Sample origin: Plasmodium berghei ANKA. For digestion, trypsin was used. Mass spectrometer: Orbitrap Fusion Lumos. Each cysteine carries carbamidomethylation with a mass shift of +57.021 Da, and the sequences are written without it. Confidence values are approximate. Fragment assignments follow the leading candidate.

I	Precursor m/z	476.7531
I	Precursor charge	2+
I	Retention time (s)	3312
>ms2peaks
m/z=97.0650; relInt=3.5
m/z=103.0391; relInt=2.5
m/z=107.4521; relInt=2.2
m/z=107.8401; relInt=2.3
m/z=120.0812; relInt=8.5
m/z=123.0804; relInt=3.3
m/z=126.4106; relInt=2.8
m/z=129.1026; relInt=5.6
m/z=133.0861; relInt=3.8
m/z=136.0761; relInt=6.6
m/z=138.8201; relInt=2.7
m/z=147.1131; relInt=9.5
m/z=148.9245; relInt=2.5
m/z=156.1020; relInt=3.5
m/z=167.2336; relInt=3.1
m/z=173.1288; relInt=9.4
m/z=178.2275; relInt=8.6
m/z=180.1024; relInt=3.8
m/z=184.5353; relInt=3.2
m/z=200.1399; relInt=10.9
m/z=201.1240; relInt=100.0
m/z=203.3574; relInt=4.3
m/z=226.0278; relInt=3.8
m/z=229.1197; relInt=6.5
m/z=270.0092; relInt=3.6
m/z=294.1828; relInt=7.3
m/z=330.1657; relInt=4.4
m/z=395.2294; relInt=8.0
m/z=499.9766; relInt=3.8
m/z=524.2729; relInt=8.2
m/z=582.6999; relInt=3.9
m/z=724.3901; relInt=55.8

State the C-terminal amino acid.
The residue is lysine (K).

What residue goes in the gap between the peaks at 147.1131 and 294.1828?
Peak-to-peak difference 147.0697; matches phenylalanine (F), residue mass 147.0684.

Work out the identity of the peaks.
201.1240 -> a2; 724.3901 -> y6; 147.1131 -> y1; 120.0812 -> imm F; 524.2729 -> y4; 395.2294 -> y3; 294.1828 -> y2; 229.1197 -> b2; 129.1026 -> y1-18; 330.1657 -> SIE internal

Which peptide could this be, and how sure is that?
DISIETFK (99%)